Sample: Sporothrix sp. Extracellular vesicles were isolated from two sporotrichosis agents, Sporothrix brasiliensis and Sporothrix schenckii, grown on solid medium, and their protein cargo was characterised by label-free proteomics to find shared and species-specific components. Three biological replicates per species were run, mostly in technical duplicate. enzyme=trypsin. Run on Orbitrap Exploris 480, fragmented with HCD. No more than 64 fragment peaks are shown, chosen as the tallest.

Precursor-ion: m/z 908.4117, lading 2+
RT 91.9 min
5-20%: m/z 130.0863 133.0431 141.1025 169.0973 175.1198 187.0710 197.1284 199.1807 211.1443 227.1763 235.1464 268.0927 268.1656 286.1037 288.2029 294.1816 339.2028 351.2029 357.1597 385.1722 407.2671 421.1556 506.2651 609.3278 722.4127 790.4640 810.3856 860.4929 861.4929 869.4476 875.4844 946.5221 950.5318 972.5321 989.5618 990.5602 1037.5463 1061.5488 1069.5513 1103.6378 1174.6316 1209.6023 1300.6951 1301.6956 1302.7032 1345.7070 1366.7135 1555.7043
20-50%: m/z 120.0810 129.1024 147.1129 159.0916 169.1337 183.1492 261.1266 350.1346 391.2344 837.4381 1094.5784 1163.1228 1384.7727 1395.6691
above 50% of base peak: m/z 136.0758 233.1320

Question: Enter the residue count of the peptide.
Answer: The peptide is 16 residues long.

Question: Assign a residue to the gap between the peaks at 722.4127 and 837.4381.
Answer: The residue mass of aspartate (D) is 115.0269, which matches the gap of 115.0254.

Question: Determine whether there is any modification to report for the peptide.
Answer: Yes. To report: oxidation on M1 and carbamidomethylation on C3.

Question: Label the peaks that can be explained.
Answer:
immonium F: 120.0810
y1-H2O: 129.1024
y1-NH3: 130.0863
immonium C(cam): 133.0431
y1: 147.1129
b2-CH4SO: 197.1284
a2: 233.1320
b2: 261.1266
int SDF: 350.1346
b3-CH4SO: 357.1597
y3: 407.2671
b3: 421.1556
y5: 609.3278
y6: 722.4127
y7: 837.4381
y8: 950.5318
y9: 1037.5463
y10: 1094.5784
y11: 1209.6023
y13: 1395.6691
y14: 1555.7043

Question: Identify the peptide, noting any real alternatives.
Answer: M(ox)LC(cam)GEDGSIDLSDFLK
How sure: high, 99%